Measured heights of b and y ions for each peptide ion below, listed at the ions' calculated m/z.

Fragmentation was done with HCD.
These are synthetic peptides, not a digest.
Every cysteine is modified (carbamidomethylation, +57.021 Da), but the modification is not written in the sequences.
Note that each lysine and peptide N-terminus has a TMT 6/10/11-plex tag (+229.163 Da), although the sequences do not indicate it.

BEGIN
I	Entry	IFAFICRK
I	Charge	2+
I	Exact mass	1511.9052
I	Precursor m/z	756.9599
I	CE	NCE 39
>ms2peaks
(343.25 100%) [b(1)+]
(376.28 70%) [y(1)+]
(490.32 55%) [b(2)+]
(532.38 9%) [y(2)+]
(561.36 74%) [b(3)+]
(692.41 11%) [y(3)+]
(708.43 63%) [b(4)+]
(805.49 5%) [y(4)+]
(821.51 23%) [b(5)+]
(952.56 15%) [y(5)+]
(981.54 12%) [b(6)+]
(1023.60 14%) [y(6)+]
(1170.67 45%) [y(7)+]
END

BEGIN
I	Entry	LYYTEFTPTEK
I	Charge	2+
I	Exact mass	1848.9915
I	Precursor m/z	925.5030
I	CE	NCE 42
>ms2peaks
(343.25 100%) [b(1)+]
(376.28 41%) [y(1)+]
(505.32 20%) [y(2)+]
(506.32 57%) [b(2)+]
(606.37 7%) [y(3)+]
(669.38 24%) [b(3)+]
(703.42 46%) [y(4)+]
(770.43 14%) [b(4)+]
(804.47 8%) [y(5)+]
(899.47 23%) [b(5)+]
(951.53 4%) [y(6)+]
(1046.54 7%) [b(6)+]
(1080.58 2%) [y(7)+]
(1147.59 3%) [b(7)+]
(1181.63 1%) [y(8)+]
END

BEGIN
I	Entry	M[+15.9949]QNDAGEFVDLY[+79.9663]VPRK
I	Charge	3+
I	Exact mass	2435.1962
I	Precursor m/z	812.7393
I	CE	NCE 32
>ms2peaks
(315.22 27%) [y(3)++]
(364.75 13%) [y(4)++]
(376.28 21%) [y(1)+]
(377.21 8%) [b(1)+]
(486.27 6%) [y(5)++]
(505.26 2%) [b(2)+]
(542.81 100%) [y(6)++]
(600.32 14%) [y(7)++]
(619.31 4%) [b(3)+]
(629.43 11%) [y(3)+]
(649.86 7%) [y(8)++]
(723.39 11%) [y(9)++]
(728.50 5%) [y(4)+]
(734.33 13%) [b(4)+]
(787.91 1%) [y(10)++]
(805.37 4%) [b(5)+]
(816.42 5%) [y(11)++]
(851.94 17%) [y(12)++]
(862.39 3%) [b(6)+]
(909.46 1%) [y(13)++]
(966.48 2%) [y(14)++]
(971.53 5%) [y(5)+]
(991.44 9%) [b(7)+]
(1084.61 3%) [y(6)+]
(1138.50 3%) [b(8)+]
(1199.64 3%) [y(7)+]
(1237.57 2%) [b(9)+]
(1298.71 2%) [y(8)+]
(1352.60 5%) [b(10)+]
END

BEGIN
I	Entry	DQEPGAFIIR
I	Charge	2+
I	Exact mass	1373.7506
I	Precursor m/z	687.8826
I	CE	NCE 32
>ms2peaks
(175.12 72%) [y(1)+]
(288.20 9%) [y(2)+]
(345.20 52%) [b(1)+]
(401.29 4%) [y(3)+]
(473.26 21%) [b(2)+]
(548.36 3%) [y(4)+]
(602.30 87%) [b(3)+]
(619.39 2%) [y(5)+]
(676.41 4%) [y(6)+]
(699.35 2%) [b(4)+]
(756.37 10%) [b(5)+]
(773.47 100%) [y(7)+]
(827.41 46%) [b(6)+]
(902.51 14%) [y(8)+]
(974.48 57%) [b(7)+]
(1030.57 43%) [y(9)+]
(1087.56 33%) [b(8)+]
(1200.65 21%) [b(9)+]
END

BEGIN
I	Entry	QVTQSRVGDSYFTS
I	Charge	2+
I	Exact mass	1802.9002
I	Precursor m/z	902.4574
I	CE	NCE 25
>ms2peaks
(207.10 3%) [y(2)+]
(354.17 1%) [y(3)+]
(358.23 13%) [b(1)+]
(457.30 8%) [b(2)+]
(514.81 2%) [b(7)++]
(558.34 3%) [b(3)+]
(600.83 100%) [b(9)++]
(604.26 3%) [y(5)+]
(644.35 5%) [b(10)++]
(686.40 4%) [b(4)+]
(725.88 13%) [b(11)++]
(773.44 2%) [b(5)+]
(776.31 1%) [y(7)+]
(799.41 33%) [b(12)++]
(849.94 43%) [b(13)++]
(929.54 2%) [b(6)+]
(1118.51 2%) [y(10)+]
(1200.65 2%) [b(9)+]
(1347.62 3%) [y(12)+]
END

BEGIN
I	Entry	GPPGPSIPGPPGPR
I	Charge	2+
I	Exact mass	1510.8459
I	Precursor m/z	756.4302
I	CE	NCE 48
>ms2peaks
(175.12 11%) [y(1)+]
(272.17 11%) [y(2)+]
(287.19 100%) [b(1)+]
(329.19 4%) [y(3)+]
(384.24 28%) [b(2)+]
(426.25 8%) [y(4)+]
(523.30 20%) [y(5)+]
(538.32 32%) [b(4)+]
(580.32 7%) [y(6)+]
(677.37 63%) [y(7)+]
(722.40 23%) [b(6)+]
(790.46 6%) [y(8)+]
(835.49 8%) [b(7)+]
(877.49 3%) [y(9)+]
(974.54 7%) [y(10)+]
(989.56 4%) [b(9)+]
(1031.56 8%) [y(11)+]
(1128.62 10%) [y(12)+]
(1225.67 2%) [y(13)+]
END

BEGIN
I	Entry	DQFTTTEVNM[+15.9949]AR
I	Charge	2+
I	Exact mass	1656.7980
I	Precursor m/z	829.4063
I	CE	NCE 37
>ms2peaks
(175.12 70%) [y(1)+]
(246.16 27%) [y(2)+]
(345.20 100%) [b(1)+]
(473.26 59%) [b(2)+]
(507.23 2%) [y(4)+]
(606.30 5%) [y(5)+]
(620.32 39%) [b(3)+]
(721.37 32%) [b(4)+]
(822.42 36%) [b(5)+]
(923.47 18%) [b(6)+]
(1038.49 4%) [y(9)+]
(1052.51 68%) [b(7)+]
(1151.58 29%) [b(8)+]
(1185.56 3%) [y(10)+]
(1265.62 20%) [b(9)+]
(1313.62 3%) [y(11)+]
END